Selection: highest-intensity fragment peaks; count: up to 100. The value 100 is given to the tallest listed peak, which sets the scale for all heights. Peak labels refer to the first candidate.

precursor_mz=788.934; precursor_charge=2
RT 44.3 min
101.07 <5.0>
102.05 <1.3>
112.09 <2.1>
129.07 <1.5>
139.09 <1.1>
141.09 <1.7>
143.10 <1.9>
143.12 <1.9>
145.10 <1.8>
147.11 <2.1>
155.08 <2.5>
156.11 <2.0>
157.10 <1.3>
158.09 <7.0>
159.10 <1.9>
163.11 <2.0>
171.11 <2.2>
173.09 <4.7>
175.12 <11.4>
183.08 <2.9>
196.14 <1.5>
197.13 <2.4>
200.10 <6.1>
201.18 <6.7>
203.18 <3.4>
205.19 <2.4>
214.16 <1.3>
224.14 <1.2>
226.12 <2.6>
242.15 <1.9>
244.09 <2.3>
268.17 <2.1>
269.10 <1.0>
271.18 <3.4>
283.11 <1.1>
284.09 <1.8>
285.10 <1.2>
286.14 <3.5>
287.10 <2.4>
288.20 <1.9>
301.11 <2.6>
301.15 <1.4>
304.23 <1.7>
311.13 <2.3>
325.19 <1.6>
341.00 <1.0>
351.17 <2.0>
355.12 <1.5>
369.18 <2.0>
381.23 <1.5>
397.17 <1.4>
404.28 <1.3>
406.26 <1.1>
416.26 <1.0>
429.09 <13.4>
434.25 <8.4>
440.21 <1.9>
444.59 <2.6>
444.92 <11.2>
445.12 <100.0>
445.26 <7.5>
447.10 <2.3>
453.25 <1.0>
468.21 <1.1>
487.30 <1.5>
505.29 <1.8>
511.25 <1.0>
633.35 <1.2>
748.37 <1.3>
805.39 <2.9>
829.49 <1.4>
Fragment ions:
m/z 101.07: Q immonium
m/z 102.05: E immonium
m/z 112.09: R-NH3 immonium
m/z 158.09: y1-NH3
m/z 175.12: y1
m/z 271.18: y2-NH3
m/z 288.20: y2
m/z 406.26: a1
m/z 416.26: y3
m/z 434.25: b1
m/z 487.30: y4
m/z 505.29: b2
m/z 633.35: b3
m/z 748.37: b4
m/z 805.39: b5
m/z 829.49: y8
Candidate: [iTRAQ8plex]-EAQDGLATAQLR
Assignment confidence: 0.99
Intensity explained: 18% | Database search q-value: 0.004 | Residues the ladder does not order: L6-T8

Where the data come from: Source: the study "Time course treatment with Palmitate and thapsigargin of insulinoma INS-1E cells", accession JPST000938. Derived from Rattus rattus. Sample conditions: material: INS-1E insulinoma cells; strain: INS-1E. The proteins had been digested by trypsin. Instrument: LTQ Orbitrap Velos; fragmentation: HCD.